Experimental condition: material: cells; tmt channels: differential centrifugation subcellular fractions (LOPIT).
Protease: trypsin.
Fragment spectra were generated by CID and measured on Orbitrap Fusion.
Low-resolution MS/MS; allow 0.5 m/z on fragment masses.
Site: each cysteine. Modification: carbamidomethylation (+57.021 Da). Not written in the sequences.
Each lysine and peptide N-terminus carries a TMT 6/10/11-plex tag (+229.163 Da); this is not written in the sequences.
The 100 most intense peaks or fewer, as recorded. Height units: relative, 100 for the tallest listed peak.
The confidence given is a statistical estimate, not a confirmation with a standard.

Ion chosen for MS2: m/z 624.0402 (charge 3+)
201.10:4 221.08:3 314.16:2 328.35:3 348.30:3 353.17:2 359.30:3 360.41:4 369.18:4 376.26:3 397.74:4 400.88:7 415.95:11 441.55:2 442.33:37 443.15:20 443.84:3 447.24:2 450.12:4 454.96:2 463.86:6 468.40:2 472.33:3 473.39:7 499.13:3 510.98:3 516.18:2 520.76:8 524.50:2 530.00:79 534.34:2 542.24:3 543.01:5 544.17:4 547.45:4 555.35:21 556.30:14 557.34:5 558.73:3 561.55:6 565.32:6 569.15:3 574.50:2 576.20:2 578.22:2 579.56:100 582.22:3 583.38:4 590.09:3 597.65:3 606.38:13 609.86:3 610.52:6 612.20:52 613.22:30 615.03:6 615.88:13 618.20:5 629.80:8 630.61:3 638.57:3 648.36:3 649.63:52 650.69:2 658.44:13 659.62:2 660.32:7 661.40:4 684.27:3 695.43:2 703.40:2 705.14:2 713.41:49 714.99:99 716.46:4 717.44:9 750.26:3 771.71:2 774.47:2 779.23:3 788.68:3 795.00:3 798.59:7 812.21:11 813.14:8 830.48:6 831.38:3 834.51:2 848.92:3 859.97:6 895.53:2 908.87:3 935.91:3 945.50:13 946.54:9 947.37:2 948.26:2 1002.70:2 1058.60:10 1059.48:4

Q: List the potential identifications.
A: MSLVGIDLVTGLPVAR
Confidence in the match: 99%
Lower-ranked matches: none close

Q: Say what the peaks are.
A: 415.95: b6^2+, 442.33: y4, 530.00: b8^2+, 555.35: y5, 579.56: b9^2+, 612.20: y6, 649.63: b11-H2O^2+, 658.44: b11^2+, 660.32: b4, 661.40: b4 isotope, 695.43: y7-H2O, 713.41: y7, 714.99: b12^2+, 717.44: b5, 830.48: b6, 831.38: b6 isotope, 945.50: b7, 946.54: b7 isotope, 1058.60: b8, 1059.48: b8 isotope